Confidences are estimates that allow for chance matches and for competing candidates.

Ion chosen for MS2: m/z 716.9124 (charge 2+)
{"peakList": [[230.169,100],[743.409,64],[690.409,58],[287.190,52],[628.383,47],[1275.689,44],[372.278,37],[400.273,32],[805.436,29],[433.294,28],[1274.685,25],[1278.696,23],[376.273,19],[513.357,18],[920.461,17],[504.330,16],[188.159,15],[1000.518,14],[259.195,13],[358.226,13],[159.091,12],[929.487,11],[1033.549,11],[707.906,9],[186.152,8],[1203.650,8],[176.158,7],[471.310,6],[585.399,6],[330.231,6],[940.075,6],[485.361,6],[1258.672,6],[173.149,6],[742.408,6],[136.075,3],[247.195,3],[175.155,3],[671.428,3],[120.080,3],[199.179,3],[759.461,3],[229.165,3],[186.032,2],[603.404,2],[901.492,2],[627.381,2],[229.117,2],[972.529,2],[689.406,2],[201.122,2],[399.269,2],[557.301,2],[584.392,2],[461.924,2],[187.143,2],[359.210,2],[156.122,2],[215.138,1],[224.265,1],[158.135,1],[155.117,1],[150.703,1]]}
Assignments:
159.091: imm W
201.122: internal-LD-CO
229.117: internal-LD
230.169: tag ion
259.195: a1
287.190: b1
372.278: a2
376.273: y1
400.273: b2
433.294: y2
485.361: a3
504.330: y3
513.357: b3
628.383: b4
690.409: y4
707.906: parent-H2O²⁺
743.409: b5
805.436: y5
901.492: a6
920.461: y6
929.487: b6
972.529: a7
1000.518: b7
1033.549: y7
Putative IDs:
  [TMT6plex]-GLLDDWAGK[TMT6plex] - almost certain
Elemental formula: C60[13C]8H107N13[15N]2O18
Calculated monoisotopic mass: 1431.8128 Da
Mass error: -1.8 ppm
Matched intensity: 72%
Bond coverage: 8 of 8
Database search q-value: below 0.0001
Observed mass: 1431.810 Da
Residues whose order the peaks leave open: none

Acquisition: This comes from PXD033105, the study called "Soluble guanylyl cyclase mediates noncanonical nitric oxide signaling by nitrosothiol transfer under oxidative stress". The study covers Mus musculus and Rattus norvegicus. The digestion used trypsin. The instrument in this experiment was Q Exactive HF.